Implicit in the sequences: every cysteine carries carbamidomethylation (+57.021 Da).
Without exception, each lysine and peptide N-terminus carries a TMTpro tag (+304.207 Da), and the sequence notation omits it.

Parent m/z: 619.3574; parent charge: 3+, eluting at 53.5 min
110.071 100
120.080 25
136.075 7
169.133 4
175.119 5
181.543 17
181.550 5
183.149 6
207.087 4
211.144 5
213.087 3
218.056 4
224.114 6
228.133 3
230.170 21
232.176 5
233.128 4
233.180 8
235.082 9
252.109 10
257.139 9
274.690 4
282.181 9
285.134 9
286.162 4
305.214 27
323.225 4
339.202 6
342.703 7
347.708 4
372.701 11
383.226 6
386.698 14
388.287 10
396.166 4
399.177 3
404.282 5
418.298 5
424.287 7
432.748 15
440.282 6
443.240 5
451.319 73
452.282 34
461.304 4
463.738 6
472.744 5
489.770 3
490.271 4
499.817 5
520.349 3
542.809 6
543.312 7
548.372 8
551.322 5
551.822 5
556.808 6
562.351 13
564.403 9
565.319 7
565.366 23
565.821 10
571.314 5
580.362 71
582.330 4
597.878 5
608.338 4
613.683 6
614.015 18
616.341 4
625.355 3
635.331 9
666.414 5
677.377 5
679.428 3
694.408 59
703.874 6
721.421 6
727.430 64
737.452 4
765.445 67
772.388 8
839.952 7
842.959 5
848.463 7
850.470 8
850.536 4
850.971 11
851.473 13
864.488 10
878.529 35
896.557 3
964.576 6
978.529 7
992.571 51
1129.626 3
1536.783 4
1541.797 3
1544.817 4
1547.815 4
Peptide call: FLEALNHFEK 0.99
Formula: C75[13C]14H136N16[15N]4O22
Bonds covered: 9 of 9
Protein match: E3 ubiquitin-protein ligase TTC3 (Ttc3, O88196)
Position in protein: 592-601
Measured neutral mass: 1855.050 Da
Order not shown by the fragments: none
Peak identities:
110.071  Imm-H
451.319  y1+
580.362  y2+
765.445  b4+
727.430  y3+
694.408  b3+
992.571  b6+
878.529  b5+
452.282  b1+
305.214  cleaved tag
120.080  Imm-F
565.366  b2+
432.748  y4++
562.351  y2-H2O+
864.488  y4+
565.821  b7++ 13C
252.109  internal NH
285.134  internal HF
257.139  internal HF-CO
565.319  b7++
978.529  y5+
424.287  a1+
964.576  a6+
224.114  internal NH-CO
556.808  b7-NH3++
613.683  precursor-NH3+++
666.414  a3+
850.536  a5+
737.452  a4+
490.271  y5++ 13C
228.133  internal LN
1129.626  b7+
399.177  internal NHF
489.770  y5++

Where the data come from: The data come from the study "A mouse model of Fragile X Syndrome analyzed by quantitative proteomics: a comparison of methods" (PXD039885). Sample organism: Mus musculus. Recorded for this sample: material: cerebellum; tmt mix: wild type and Fmr1 knockout. Digestion of the proteins employed trypsin. Spectra from Orbitrap Eclipse, fragmentation method HCD.